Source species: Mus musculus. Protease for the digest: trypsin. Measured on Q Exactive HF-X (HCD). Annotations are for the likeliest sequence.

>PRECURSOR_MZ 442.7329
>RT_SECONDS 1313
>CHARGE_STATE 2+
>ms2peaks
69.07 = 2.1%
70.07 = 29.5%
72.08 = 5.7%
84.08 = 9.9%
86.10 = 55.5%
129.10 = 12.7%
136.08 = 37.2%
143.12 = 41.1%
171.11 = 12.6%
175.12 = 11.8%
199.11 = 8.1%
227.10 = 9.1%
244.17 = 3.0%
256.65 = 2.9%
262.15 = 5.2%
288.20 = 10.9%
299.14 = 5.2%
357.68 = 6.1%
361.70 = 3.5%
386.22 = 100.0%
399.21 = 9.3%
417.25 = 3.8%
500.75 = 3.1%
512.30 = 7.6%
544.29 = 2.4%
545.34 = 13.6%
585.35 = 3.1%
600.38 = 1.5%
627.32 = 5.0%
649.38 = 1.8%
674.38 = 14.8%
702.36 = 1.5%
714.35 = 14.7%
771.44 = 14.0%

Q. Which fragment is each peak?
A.
mz,ion
175.12,y(1) +R
262.15,y(2) +S
399.21,y(3) +H
512.30,y(4) +I
256.65,y(4)++
627.32,y(5) +D
714.35,y(6) +S
357.68,y(6)++
171.11,b(2) +GL
143.12,a(2)
86.10,immonium L/I

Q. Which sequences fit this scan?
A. {"GLSDIHSR": 0.99}
Another precursor seems to contribute: IPEKELR, 2+, precursor 442.76. Ions: y(2) 288.20, y(3) 417.25, y(4) 545.34, y(5) 674.38, y(6) 771.44